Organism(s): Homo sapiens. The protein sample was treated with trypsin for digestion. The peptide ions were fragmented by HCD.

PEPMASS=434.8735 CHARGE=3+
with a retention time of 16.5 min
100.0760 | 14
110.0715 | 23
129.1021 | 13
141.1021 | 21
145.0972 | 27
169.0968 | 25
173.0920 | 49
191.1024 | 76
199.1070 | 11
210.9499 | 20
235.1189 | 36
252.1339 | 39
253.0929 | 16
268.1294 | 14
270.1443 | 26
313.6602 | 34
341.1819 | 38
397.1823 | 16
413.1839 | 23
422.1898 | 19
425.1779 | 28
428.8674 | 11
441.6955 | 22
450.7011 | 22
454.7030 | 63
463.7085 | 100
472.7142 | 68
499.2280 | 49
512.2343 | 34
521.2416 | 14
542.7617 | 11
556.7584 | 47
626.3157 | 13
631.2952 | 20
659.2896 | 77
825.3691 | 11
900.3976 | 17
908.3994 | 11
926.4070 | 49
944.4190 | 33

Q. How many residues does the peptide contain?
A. Length: 13 residues.

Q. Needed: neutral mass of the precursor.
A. 1301.599 Da, which is the difference m/z − 1.00728 multiplied by 3.

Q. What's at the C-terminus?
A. Alanine (A)

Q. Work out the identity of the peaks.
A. 110.0715 immonium H | 141.1021 internal PA-CO | 145.0972 a2 | 169.0968 internal PA | 173.0920 b2 | 191.1024 y2 | 199.1070 internal TP | 235.1189 internal HP | 252.1339 internal TPA-H2O | 253.0929 internal DH | 270.1443 internal TPA | 341.1819 y4-H2O | 397.1823 a4 | 413.1839 b8-H2O²⁺ | 422.1898 b8²⁺ | 425.1779 b4 | 428.8674 parent-H2O³⁺ | 463.7085 b9-H2O²⁺ | 472.7142 b9²⁺ | 512.2343 b10-H2O²⁺ | 521.2416 b10²⁺ | 556.7584 b11²⁺ | 626.3157 y7-H2O | 631.2952 a6 | 659.2896 b6 | 825.3691 b8-H2O | 926.4070 b9-H2O | 944.4190 b9

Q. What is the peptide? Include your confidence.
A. ATDHPHPSTPATA
Posterior probability: 0.99

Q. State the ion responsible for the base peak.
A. For m/z 463.7085, the assignment is b9-H2O²⁺: the first 9 residues (ATDHPHPST), charge 2+ after loss of water.

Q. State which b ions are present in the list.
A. b2, b4, b6, b8, b9, b10 and b11.

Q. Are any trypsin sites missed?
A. Zero missed sites.